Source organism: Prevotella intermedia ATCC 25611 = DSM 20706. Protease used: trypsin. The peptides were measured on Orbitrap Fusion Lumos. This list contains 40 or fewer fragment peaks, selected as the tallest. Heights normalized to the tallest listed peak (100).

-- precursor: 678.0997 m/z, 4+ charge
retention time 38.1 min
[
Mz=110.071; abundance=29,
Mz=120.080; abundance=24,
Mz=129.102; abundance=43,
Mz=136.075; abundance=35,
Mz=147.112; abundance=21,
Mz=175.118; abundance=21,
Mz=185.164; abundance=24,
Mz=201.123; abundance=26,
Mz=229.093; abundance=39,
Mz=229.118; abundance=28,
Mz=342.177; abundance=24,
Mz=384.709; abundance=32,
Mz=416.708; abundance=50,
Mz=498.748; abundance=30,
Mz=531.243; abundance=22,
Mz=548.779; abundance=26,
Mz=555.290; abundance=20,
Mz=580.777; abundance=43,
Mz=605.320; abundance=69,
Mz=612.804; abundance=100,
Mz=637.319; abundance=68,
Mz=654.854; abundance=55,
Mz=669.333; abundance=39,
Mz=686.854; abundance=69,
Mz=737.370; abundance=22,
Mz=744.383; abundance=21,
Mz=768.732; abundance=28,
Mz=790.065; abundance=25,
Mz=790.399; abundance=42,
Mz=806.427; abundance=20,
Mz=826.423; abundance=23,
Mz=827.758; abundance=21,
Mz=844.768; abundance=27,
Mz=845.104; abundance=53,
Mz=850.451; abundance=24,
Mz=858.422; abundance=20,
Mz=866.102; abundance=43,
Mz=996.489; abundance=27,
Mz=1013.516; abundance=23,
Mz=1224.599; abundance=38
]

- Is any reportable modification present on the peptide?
  Modified: yes (oxidation on M21).

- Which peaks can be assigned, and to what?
  y1+ (175.12), y7++ (416.71), y9++ (531.24), y10++ (580.78), y11++ (637.32), y12++ (686.85), y15++ (858.42), y19+++ (744.38), y20+++ (790.07), y21+++ (827.76), y22+++ (866.10), b2+ (229.12), b9++ (555.29), b10+ (1224.60), b10++ (612.80), y7-CH4SO++ (384.71), y10-CH4SO++ (548.78), y11-CH4SO++ (605.32), y12-CH4SO++ (654.85), y15-CH4SO++ (826.42), a2+ (201.12), H immonium (110.07), Y immonium (136.08), y20+++ M+1 (790.40)

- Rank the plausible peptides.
  IDLHRPYVDDIVLVNDAGEPM(ox)RR
Match probability: 0.99
Likely also present: NNLYLGC(cam)M(ox)IIK [z=2] - y1+ (147.11), b2+ (229.09), b3+ (342.18), y6+ (737.37), y7+ (850.45), y8+ (1013.52)